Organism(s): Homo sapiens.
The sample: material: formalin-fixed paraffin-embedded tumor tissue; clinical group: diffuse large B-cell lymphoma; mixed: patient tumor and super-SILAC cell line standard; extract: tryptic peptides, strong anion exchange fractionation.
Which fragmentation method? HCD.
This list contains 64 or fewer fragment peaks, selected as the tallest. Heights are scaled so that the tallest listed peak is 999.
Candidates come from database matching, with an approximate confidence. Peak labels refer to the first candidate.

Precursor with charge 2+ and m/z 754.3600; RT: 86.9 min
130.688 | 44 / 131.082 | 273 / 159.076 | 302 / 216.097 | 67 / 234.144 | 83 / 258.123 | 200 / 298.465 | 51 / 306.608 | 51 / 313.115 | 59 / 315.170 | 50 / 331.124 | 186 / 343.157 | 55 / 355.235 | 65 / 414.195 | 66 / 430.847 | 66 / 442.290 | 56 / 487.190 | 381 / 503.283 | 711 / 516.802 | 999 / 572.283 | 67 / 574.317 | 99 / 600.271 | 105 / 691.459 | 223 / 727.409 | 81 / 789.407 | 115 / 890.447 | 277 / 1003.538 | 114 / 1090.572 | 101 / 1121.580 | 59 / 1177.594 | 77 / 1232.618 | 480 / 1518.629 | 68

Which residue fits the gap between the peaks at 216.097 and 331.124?
Subtraction gives 115.027, which matches the residue mass of aspartate (D) (115.027).

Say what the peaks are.
* 234.144 = y2
* 503.283 = y5
* 574.317 = y6
* 789.407 = y8
* 890.447 = y9
* 1003.538 = y10
* 1090.572 = y11
* 1177.594 = y12
* 159.076 = b2
* 216.097 = b3
* 331.124 = b4
* 313.115 = b4-H2O
* 131.082 = a2

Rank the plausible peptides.
SAGDSSLTNTAPTASK - high

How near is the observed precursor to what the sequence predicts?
-7.1 ppm, based on a calculated m/z of 754.3654.

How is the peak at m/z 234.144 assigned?
Assignment for m/z 234.144: y2, i.e. the last 2 residues (SK), charge 1+.